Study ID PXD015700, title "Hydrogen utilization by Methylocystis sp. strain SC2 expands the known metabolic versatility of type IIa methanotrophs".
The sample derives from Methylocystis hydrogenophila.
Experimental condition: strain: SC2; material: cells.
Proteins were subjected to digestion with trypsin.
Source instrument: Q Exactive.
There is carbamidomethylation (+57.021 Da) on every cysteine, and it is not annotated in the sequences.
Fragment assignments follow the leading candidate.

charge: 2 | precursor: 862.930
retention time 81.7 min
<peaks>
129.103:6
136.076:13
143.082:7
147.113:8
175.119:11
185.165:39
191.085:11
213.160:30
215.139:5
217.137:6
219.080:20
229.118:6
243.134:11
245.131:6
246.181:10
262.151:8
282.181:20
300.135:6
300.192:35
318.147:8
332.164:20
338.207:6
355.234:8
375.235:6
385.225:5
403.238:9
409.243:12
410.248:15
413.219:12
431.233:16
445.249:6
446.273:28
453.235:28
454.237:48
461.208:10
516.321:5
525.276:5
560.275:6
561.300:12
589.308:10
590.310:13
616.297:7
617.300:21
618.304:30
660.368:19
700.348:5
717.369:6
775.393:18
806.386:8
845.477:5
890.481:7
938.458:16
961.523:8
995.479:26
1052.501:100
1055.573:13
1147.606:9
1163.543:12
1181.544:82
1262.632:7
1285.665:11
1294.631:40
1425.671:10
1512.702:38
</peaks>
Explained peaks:
imm Y 136.076
y1 175.119
a2 185.165
int(SM-CO) 191.085
b2 213.160
int(LE-CO) 215.139
int(ML-CO) 217.137
int(SM) 219.080
int(LE) 243.134
int(ML) 245.131
y2 262.151
b3-H2O 282.181
int(VSM-H2O) 300.135
b3 300.192
int(VSM) 318.147
int(SML) 332.164
y3 375.235
a4 403.238
b4-H2O 413.219
b4 431.233
y4 446.273
int(SMLE) 461.208
y5 561.300
y6 660.368
y7 775.393
y15(2+) 806.386
y8 938.458
y9 995.479
y10 1052.501
y11-H2O 1163.543
y11 1181.544
y12 1294.631
y13 1425.671
y14 1512.702
Rank 1: IVSMLEGGYDVDALSR
Est. probability: 99%
Mods: none; Formula: C74H121N19O26S; Intensity explained: 68%; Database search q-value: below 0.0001; Order not shown by the fragments: none